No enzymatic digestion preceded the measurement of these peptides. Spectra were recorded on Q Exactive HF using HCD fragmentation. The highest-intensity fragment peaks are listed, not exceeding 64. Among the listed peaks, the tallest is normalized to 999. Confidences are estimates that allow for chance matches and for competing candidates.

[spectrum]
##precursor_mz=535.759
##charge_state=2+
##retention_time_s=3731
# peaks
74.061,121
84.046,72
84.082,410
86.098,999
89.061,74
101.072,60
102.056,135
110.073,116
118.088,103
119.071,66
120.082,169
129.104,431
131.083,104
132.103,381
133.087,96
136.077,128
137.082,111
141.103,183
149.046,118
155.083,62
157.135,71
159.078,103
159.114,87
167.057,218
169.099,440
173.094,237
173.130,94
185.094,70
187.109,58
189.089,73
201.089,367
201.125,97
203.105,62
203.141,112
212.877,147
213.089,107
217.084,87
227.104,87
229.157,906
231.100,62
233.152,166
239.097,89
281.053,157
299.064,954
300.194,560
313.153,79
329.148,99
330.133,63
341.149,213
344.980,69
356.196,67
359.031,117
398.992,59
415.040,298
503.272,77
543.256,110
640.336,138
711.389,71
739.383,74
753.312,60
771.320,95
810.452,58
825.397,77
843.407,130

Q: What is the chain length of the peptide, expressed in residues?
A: Residues: 11.

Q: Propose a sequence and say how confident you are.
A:
1. AEETPDGAPAL (prob. 99%)

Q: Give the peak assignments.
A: imm. L/I = 86.098, y3 = 300.194, y1 = 132.103, b2 = 201.089, a2 = 173.094, PDGA internal = 341.149, y7 = 640.336, imm. E = 102.056, imm. T = 74.061, y2 = 203.141, b8 = 771.320, imm. E-H2O = 84.046, b3 = 330.133, b8-H2O = 753.312

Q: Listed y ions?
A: y1, y2, y3 and y7.

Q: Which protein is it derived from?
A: cAMP-dependent protein kinase catalytic subunit PRKX (PRKX, P51817), residues 20 to 30.

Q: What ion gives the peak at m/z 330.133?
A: m/z 330.133 = b3; the first 3 residues (AEE), charge 1+.